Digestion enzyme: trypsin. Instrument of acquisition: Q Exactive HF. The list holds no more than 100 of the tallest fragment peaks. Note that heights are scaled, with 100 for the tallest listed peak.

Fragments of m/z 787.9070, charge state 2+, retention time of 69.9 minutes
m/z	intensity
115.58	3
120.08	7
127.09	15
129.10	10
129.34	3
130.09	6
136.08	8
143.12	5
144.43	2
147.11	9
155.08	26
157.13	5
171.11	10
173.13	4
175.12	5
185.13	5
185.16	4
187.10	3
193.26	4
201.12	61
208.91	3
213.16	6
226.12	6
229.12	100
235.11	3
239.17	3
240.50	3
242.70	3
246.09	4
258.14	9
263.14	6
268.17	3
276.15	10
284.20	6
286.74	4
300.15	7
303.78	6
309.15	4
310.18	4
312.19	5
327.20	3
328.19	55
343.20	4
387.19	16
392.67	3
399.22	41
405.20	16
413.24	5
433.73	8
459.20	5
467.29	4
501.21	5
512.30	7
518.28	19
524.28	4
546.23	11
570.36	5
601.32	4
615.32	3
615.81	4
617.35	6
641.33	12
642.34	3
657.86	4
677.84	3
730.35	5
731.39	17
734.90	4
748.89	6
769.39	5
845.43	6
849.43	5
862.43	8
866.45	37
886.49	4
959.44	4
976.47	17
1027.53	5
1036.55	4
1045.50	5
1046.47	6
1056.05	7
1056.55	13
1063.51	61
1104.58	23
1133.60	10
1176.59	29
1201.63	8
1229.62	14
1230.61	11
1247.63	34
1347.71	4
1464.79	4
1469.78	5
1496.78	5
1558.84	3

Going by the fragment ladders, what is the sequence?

The precursor at m/z 787.9070 with charge 2+ has a neutral mass of 1573.799 Da.

Take water plus a proton (19.018) as the start and read the y series from the C-terminus:
y1 147.11: +128.09 = K
y2 276.15: +129.04 = E
y3 405.20: +129.05 = E
y4 518.28: +113.08 = L/I
y5 617.35: +99.07 = V
y6 731.39: +114.04 = N
y7 862.43: +131.04 = M
y8 976.47: +114.04 = N
y9 1063.51: +87.04 = S
y10 1176.59: +113.08 = L/I
y11 1247.63: +71.04 = A
Last y ion to MH+: 327.18 = an unresolved gap

Series: b; read from: N-terminus; start: a proton (1.007):
b2 229.12: +228.11 = a gap consistent with D + L/I, or E + V, or M + P
b3 328.19: +99.07 = V
b4 399.22: +71.03 = A
b5 512.30: +113.08 = L/I

Reading, N- to C-terminus: [gap 228.11]VALSNMNVLEEK (unresolved stretches are given as masses). L stands for leucine or isoleucine, which have the same mass.

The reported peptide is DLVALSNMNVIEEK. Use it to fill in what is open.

- DL: calculated 228.111, observed 228.11
Peptide mass: 1573.802 Da (calculated).

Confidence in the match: 0.99
Fragment annotation:
| m/z | ion |
|---|---|
| 147.11 | y1 |
| 276.15 | y2 |
| 405.20 | y3 |
| 518.28 | y4 |
| 617.35 | y5 |
| 731.39 | y6 |
| 862.43 | y7 |
| 976.47 | y8 |
| 1063.51 | y9 |
| 1176.59 | y10 |
| 1247.63 | y11 |
| 229.12 | b2 |
| 328.19 | b3 |
| 399.22 | b4 |
| 512.30 | b5 |
| 129.10 | y1-H2O |
| 130.09 | y1-NH3 |
| 258.14 | y2-H2O |
| 387.19 | y3-H2O |
| 959.44 | y8-NH3 |
| 1045.50 | y9-H2O |
| 1046.47 | y9-NH3 |
| 1229.62 | y11-H2O |
| 1230.61 | y11-NH3 |
| 615.32 | y11-H2O++ |
| 310.18 | b3-H2O |
| 201.12 | a2 |
| 143.12 | int(VA-CO) |
| 157.13 | int(AL-CO) |
| 171.11 | int(VA) |
| 185.13 | int(AL) |
| 185.16 | int(LV-CO) |
| 213.16 | int(LV) |
| 246.09 | int(NM) |
| 284.20 | int(LVA) |
| 327.20 | int(NVI) |
| 459.20 | int(NMNV) |
| 615.81 | y11-H2O++ isotope |